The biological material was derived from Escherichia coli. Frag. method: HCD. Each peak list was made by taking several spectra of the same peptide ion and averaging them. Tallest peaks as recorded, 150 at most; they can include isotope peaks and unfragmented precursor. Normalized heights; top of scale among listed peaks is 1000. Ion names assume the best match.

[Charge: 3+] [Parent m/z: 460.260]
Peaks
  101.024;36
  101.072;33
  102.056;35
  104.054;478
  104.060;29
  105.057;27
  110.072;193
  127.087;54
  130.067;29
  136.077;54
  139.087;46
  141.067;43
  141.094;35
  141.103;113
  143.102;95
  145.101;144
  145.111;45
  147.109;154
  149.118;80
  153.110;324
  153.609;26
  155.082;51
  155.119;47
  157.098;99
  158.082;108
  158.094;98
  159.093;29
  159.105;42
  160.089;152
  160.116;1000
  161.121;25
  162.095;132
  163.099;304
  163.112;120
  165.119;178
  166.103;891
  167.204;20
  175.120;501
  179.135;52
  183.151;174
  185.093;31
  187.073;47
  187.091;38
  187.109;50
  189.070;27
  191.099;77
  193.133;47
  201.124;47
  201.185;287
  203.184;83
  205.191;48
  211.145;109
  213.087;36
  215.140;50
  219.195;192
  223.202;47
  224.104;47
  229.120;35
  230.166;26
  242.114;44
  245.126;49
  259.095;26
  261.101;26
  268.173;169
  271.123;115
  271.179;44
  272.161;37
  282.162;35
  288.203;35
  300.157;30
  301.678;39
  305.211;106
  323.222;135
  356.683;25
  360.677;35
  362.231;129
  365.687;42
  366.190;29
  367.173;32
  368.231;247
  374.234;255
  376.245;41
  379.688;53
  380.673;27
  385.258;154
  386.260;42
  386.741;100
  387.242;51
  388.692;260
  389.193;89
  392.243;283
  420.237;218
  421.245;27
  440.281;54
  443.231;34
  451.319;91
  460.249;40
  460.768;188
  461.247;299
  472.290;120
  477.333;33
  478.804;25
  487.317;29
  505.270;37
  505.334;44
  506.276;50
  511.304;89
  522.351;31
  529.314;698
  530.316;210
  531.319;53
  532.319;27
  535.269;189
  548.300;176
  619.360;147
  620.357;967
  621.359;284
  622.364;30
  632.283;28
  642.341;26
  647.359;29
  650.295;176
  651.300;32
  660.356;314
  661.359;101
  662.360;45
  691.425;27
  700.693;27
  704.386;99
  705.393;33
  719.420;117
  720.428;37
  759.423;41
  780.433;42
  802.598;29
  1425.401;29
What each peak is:
imm(M)	104.054
imm(M) isotope	105.057
y1-NH3	158.094
y1	175.120
y3++	193.133
int(GSP-H2O)	224.104
int(GSP)	242.114
y2-NH3	271.179
y2	288.203
whole tag	305.211
y3-NH3	368.231
y3	385.258
y3 isotope	386.260
b1	392.243
y4	472.290
a2	477.333
b2-H2O	487.317
b2	505.334
y5-H2O	511.304
y5	529.314
y5 isotope	530.316
y5 2nd isotope	531.319
y5 3rd isotope	532.319
b3	620.357
b3 isotope	621.359
b3 2nd isotope	622.364
y6-H2O	642.341
y6	660.356
y6 isotope	661.359
y6 2nd isotope	662.360
a4	691.425
b4	719.420
b4 isotope	720.428
y7	759.423
Best match: [iTRAQ8plex]-SLDVMGSPIR (confidence 99%)
Modified residues: an iTRAQ 8-plex tag on the N-terminus; Monoisotopic mass: 1377.7593 Da; Cleavages seen: 9 of 9; Source protein: GTPase Der (der, P0A6P5); Taxon: Escherichia coli; Order taken from the database: none